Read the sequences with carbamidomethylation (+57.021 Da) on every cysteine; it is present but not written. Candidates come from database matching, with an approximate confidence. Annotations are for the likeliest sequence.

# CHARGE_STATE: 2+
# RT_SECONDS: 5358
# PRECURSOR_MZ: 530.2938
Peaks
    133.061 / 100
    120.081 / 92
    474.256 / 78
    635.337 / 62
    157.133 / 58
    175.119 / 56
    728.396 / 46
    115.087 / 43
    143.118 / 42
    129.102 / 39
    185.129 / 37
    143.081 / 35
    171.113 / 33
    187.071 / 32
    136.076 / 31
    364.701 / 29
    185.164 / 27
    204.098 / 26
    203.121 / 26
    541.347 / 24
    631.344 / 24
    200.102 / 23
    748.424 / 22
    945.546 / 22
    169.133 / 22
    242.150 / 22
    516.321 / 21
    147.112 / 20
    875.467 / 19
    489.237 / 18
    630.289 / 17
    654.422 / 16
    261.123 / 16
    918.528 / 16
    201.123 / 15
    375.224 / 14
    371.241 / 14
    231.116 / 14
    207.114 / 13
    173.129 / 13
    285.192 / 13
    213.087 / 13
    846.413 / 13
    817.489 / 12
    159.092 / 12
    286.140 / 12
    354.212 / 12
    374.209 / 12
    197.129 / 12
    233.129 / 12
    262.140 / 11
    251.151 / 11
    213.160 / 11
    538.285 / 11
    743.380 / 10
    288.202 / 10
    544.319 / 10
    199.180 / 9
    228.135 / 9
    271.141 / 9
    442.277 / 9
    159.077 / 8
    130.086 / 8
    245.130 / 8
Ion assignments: 175.119 is y1 | 516.321 is y4 | 631.344 is y5 | 728.396 is y6 | 364.701 is y6(2+) | 875.467 is y7 | 185.129 is b2 | 157.133 is a2 | 120.081 is Imm-F
Top hit: AIFPDVIER
Conf.: firm, 98%
Mods: none | Molecular formula: C49H78N12O14 | Error: -2.8 ppm | Intensity explained: 25% | Bonds covered: 5 of 8 | Protein match: 2-keto-D-gluconate reductase (Glyoxalate reductase) (2-ketoaldonate reductase) (tiaE, Q1LKK3) | Position in protein: 13-21 | Neutral mass: 1058.573 Da | Order not fixed by the main ion series: A1-I2, V6-E8
Probable co-eluting peptide: AAGLLPYLDK (2+), giving 143.081 is b2 | 147.112 is y1 | 200.102 is b3 | 262.140 is y2 | 375.224 is y3 | 538.285 is y4 | 635.337 is y5 | 748.424 is y6 | 918.528 is y8

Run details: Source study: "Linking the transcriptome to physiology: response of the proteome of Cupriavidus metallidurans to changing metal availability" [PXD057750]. Source species: Cupriavidus metallidurans CH34. Protein cleavage by trypsin. Run on Orbitrap Exploris 480, fragmented with HCD.